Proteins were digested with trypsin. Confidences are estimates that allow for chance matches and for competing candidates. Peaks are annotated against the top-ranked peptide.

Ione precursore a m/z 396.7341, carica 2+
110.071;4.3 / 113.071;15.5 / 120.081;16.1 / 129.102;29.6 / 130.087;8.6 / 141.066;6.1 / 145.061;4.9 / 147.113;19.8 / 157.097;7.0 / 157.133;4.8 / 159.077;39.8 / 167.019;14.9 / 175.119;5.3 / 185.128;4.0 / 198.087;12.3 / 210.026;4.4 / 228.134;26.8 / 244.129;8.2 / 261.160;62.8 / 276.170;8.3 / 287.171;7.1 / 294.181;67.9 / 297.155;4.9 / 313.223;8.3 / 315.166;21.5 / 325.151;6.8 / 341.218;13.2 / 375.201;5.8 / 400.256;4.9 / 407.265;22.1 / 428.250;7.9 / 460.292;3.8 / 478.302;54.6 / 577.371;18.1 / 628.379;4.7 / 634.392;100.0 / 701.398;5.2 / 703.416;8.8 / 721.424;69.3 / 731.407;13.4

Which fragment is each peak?
120.08: imm(F); 129.10: y(1)-18; 130.09: y(1)-17; 141.07: b(2)-18; 145.06: int(SG); 147.11: y(1); 157.10: int(GV); 157.13: int(AI-28); 159.08: b(2); 185.13: int(AI); 198.09: b(3)-18; 228.13: int(GVA); 244.13: int(SGV); 261.16: int(IF); 276.17: y(2)-18; 287.17: a(4); 294.18: y(2); 297.16: b(4)-18; 315.17: b(4); 341.22: int(GVAI); 407.27: y(3); 460.29: y(4)-18; 478.30: y(4); 577.37: y(5); 634.39: y(6); 703.42: y(7)-18; 721.42: y(7)

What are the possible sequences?
ASGVAIFK (very strong, 99%)

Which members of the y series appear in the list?
y1, y2, y3, y4, y5, y6 and y7.

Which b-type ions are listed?
b2 and b4.

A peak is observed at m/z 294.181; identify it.
m/z 294.181 is assigned as y(2), that is, the last 2 residues (FK), charge 1+.

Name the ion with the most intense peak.
m/z 634.392 corresponds to y(6), i.e. the last 6 residues (GVAIFK), charge 1+.